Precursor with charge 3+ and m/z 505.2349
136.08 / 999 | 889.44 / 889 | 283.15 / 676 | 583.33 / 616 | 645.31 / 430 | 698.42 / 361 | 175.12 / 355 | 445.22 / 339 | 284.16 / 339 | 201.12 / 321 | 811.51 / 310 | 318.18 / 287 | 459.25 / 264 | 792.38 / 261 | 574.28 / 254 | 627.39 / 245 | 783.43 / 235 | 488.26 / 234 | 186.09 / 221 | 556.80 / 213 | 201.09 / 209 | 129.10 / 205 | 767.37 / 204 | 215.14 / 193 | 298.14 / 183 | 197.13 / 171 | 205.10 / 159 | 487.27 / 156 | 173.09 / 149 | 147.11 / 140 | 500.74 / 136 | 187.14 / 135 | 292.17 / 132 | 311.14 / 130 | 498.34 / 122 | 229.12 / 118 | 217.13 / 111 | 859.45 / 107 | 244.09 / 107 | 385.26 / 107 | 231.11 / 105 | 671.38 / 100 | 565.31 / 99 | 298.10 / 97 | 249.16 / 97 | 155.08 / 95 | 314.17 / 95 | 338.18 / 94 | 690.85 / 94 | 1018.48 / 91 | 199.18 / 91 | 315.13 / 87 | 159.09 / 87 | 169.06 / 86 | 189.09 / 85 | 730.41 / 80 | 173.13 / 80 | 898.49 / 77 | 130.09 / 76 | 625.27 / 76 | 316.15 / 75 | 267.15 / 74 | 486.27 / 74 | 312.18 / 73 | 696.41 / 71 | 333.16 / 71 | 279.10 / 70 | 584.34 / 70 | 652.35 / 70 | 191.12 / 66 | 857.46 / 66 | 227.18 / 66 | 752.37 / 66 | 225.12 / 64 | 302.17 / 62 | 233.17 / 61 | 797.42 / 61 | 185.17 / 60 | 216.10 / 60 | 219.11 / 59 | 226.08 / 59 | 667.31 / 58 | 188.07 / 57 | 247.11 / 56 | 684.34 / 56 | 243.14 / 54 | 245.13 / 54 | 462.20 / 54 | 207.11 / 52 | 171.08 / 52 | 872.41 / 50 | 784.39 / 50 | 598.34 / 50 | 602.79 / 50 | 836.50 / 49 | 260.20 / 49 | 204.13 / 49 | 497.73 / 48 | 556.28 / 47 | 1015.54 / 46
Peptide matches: {"YFANEPFADFHR": 0.99}
Modified residues: none | Calculated monoisotopic mass: 1512.6786 Da | Matched intensity: 35% | Cleavages seen: 9 of 11 | Precursor neutral mass: 1512.683 Da
Annotated peaks: 136.08 -> Y immonium; 175.12 -> y1; 283.15 -> a2; 311.14 -> b2; 312.18 -> y2; 315.13 -> int(ANE); 333.16 -> int(FAN); 445.22 -> y7++; 459.25 -> y3; 462.20 -> int(FANE); 500.74 -> y8-H2O++; 574.28 -> y4; 625.27 -> b5; 645.31 -> y5; 667.31 -> y11-NH3++; 792.38 -> y6; 872.41 -> y7-NH3; 889.44 -> y7; 1018.48 -> y8

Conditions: Species sampled: Homo sapiens. Experimental condition: strain: HEK-293T; material: cells; genotype: Flag empty vector; treatment: anti-Flag immunoprecipitation; time: 48 h after transfection; extract: Flag M2-agarose pull-down, SDS-PAGE. The peptides come from proteins digested with trypsin. Acquisition details: instrument Orbitrap Fusion Lumos, fragmentation HCD.